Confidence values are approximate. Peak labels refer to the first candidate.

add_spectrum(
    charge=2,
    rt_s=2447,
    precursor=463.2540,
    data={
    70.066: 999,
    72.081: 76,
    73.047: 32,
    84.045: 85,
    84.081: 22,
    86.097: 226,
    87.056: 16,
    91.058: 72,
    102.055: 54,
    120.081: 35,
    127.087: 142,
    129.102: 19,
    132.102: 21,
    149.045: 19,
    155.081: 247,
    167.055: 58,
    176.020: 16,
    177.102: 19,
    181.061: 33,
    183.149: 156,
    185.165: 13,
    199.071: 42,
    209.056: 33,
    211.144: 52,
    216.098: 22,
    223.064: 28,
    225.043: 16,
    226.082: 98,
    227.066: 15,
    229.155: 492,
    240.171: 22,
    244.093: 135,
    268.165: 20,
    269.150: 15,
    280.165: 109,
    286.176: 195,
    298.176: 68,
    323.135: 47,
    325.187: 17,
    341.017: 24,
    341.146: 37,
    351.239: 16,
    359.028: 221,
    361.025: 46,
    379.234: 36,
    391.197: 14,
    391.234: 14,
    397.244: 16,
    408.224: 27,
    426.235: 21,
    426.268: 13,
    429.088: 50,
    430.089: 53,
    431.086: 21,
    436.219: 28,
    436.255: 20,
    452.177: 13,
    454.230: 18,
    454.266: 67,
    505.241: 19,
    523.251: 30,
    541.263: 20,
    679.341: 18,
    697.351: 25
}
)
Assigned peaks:
70.066 → immonium P
72.081 → immonium V
84.045 → immonium E-18
86.097 → immonium L/I
87.056 → immonium N
102.055 → a(1)
127.087 → int. GP-28
132.102 → y(1)
155.081 → int. GP
211.144 → y(2)-18
216.098 → a(2)
226.082 → b(2)-18
227.066 → b(2)-17
229.155 → y(2)
244.093 → b(2)
268.165 → y(3)-18
280.165 → int. PIS-18
286.176 → y(3)
298.176 → int. PIS
323.135 → b(3)-18
325.187 → int. NPI
341.146 → b(3)
397.244 → int. PISV
426.235 → a(4)
436.219 → b(4)-18
454.230 → b(4)
454.266 → y(5)-18
523.251 → b(5)-18
541.263 → b(5)
679.341 → b(7)-18
697.351 → b(7)
Proposed peptides:
1. ENPISVGPL	secure, 99%
Molecular formula: C41H68N10O14; Error: +1.9 ppm; Matched intensity: 73%; Bond coverage: 7 of 8; Organism: Acetivibrio thermocellus; Observed mass: 924.493 Da

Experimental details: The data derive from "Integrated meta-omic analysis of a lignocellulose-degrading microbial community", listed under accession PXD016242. Sample conditions: organism: SEM1b microbial consortium (Ruminiclostridium thermocellum, Coprothermobacter proteolyticus, Methanothermobacter thermautotrophicus and others); material: cells from culture; medium: spruce cellulose medium; time: 38 h. Cleaved with trypsin. Mass spectrometer Q Exactive, fragmentation HCD.